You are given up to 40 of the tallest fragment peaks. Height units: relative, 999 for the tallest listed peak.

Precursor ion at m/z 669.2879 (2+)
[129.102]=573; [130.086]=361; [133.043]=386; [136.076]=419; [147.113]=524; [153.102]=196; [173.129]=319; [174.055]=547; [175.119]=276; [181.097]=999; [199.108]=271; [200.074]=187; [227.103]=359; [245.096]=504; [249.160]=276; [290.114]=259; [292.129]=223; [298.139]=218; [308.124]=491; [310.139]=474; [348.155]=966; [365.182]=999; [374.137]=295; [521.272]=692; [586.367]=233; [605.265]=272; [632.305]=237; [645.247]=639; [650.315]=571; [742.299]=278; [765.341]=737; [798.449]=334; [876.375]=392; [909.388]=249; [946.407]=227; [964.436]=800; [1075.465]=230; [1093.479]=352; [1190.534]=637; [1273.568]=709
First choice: M[Oxidation]PEAQDEGVW[Dioxidation]K (fairly high)
PTMs: oxidation on M1 and dioxidation on W10
Error: +0.5 ppm
Explained intensity: 63%
Bonds covered: 8 of 10
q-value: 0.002
Fragment annotation:
[129.102]=573 y1-H2O; [130.086]=361 y1-NH3; [133.043]=386 unknown; [136.076]=419 unknown; [147.113]=524 y1; [153.102]=196 unknown; [173.129]=319 unknown; [174.055]=547 unknown; [175.119]=276 unknown; [181.097]=999 b2-CH4SO; [199.108]=271 int(PE-CO); [200.074]=187 unknown; [227.103]=359 int(PE); [245.096]=504 b2; [249.160]=276 unknown; [290.114]=259 unknown; [292.129]=223 unknown; [298.139]=218 int(PEA); [308.124]=491 unknown; [310.139]=474 b3-CH4SO; [348.155]=966 y2-NH3; [365.182]=999 y2; [374.137]=295 b3; [521.272]=692 y4; [586.367]=233 unknown; [605.265]=272 unknown; [632.305]=237 y5-H2O; [645.247]=639 unknown; [650.315]=571 y5; [742.299]=278 unknown; [765.341]=737 y6; [798.449]=334 unknown; [876.375]=392 y7-NH3; [909.388]=249 unknown; [946.407]=227 unknown; [964.436]=800 y8; [1075.465]=230 y9-H2O; [1093.479]=352 y9; [1190.534]=637 y10; [1273.568]=709 unknown

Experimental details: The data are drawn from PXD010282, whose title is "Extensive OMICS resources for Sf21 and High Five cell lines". Species listed for the study: Spodoptera frugiperda and Trichoplusia ni. Sample conditions: strain: Sf21; material: cells; extract: tryptic peptides, high pH reversed-phase prefractionated; method: MaxQuant Andromeda peak list, HCD FTMS. For digestion, trypsin was used. These are deconvoluted peaks, so an ion of higher charge, the precursor included, can appear at its 1+ m/z.